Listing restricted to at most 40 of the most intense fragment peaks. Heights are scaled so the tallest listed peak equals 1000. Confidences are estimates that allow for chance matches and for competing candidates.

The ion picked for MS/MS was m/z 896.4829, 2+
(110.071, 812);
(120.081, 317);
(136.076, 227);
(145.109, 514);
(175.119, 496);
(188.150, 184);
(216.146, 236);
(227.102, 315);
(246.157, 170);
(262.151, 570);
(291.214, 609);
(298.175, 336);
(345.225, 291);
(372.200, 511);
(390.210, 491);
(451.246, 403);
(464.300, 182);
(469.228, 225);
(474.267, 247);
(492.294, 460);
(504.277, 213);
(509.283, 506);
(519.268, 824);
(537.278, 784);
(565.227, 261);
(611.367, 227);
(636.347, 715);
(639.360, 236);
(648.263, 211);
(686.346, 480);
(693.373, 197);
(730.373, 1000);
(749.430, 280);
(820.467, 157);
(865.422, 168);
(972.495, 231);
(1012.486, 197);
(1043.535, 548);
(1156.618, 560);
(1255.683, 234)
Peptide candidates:
1. [iTRAQ4plex]-ASSFVLALEPELESR 0.99
Error: -1.3 ppm
Bond coverage: 10 of 14
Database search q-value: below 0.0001
Protein match: Dolichyl-diphosphooligosaccharide--protein glycosyltransferase subunit 1 (Rpn1, Q91YQ5)
Position in protein: 67-81
Species: Mus musculus
Observed mass: 1790.951 Da
Interpreted peaks:
m/z 175.119: y1 +R
m/z 262.151: y2 +S
m/z 504.277: y4 +LE
m/z 730.373: y6 +PE
m/z 972.495: y8 +LE
m/z 1043.535: y9 +A
m/z 1156.618: y10 +L
m/z 1255.683: y11 +V
m/z 216.146: b1 +[iTRAQ4plex]-A
m/z 390.210: b3 +SS
m/z 537.278: b4 +F
m/z 636.347: b5 +V
m/z 749.430: b6 +L
m/z 820.467: b7 +A
m/z 693.373: y12-NH3++
m/z 372.200: b3-H2O
m/z 519.268: b4-H2O
m/z 188.150: a1
m/z 509.283: a4
m/z 227.102: int. EP
m/z 469.228: int. LEPE
m/z 120.081: imm. F
m/z 145.109: cleaved tag

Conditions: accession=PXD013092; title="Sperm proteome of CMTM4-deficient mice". The sample material stems from Mus musculus. Recorded for this sample: material: sperm; itraq mix: Cmtm4 knockout and wild type. Enzyme: trypsin. Measurements were performed with Q Exactive as the instrument.